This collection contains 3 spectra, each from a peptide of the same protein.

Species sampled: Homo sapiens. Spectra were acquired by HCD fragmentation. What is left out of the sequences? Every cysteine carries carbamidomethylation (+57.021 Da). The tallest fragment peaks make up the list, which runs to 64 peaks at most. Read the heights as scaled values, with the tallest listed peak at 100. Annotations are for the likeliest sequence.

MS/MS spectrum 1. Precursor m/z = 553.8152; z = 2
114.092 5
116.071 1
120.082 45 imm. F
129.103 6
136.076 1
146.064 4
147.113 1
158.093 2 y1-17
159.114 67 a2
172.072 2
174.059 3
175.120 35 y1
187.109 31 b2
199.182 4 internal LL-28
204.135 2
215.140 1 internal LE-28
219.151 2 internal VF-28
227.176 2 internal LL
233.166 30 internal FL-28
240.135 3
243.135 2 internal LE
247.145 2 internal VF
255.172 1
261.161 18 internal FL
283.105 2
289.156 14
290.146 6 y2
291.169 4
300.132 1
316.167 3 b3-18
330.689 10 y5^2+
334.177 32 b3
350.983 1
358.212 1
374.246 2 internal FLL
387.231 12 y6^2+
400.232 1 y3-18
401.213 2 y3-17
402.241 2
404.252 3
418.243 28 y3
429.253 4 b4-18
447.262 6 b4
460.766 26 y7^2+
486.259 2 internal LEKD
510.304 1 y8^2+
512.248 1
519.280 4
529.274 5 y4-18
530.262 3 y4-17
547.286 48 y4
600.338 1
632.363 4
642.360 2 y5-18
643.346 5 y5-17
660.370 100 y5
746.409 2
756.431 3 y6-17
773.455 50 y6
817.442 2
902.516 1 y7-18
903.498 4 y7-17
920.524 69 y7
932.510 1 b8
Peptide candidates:
* SVFLLEKDR, near certain

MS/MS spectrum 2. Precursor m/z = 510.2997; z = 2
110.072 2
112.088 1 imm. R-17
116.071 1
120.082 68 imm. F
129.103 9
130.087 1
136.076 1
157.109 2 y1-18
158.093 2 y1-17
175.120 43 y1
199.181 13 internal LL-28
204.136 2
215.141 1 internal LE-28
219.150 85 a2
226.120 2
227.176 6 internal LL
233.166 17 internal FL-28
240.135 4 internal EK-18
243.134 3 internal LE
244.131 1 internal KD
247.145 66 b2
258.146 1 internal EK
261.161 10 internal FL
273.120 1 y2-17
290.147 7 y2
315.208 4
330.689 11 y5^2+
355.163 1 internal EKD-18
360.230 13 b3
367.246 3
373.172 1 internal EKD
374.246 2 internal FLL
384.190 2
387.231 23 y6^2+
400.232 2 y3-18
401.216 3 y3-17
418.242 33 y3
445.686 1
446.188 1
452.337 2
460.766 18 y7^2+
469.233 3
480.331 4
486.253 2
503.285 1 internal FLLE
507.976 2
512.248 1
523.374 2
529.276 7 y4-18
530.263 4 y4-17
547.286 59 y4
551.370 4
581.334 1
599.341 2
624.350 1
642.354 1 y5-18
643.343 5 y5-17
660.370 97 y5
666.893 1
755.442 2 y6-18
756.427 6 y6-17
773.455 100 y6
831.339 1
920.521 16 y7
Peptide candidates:
* VFLLEKDR, near certain

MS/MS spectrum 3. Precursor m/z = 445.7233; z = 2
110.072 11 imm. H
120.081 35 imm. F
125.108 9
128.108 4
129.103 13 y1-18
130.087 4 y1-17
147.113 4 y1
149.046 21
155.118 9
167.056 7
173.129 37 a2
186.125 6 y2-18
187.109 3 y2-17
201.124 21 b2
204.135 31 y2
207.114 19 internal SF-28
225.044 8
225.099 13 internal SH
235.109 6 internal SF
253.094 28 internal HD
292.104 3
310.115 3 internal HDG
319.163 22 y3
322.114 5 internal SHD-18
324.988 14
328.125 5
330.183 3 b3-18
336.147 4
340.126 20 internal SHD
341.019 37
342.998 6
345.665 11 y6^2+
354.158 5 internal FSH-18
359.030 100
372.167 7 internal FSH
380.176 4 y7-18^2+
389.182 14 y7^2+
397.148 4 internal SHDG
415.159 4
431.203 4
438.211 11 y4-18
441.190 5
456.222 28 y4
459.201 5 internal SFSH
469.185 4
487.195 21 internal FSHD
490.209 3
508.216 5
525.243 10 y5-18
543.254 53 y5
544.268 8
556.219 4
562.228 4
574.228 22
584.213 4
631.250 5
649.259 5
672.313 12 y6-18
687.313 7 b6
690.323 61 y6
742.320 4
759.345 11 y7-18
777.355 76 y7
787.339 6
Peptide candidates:
* LSFSHDGK, near certain

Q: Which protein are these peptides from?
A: THO complex subunit 3 (THOC3, Q96J01).

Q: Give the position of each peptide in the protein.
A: SVFLLEKDR (80-88), VFLLEKDR (81-88), LSFSHDGK (272-279).

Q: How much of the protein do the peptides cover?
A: 5%, that is 17 of 351 residues.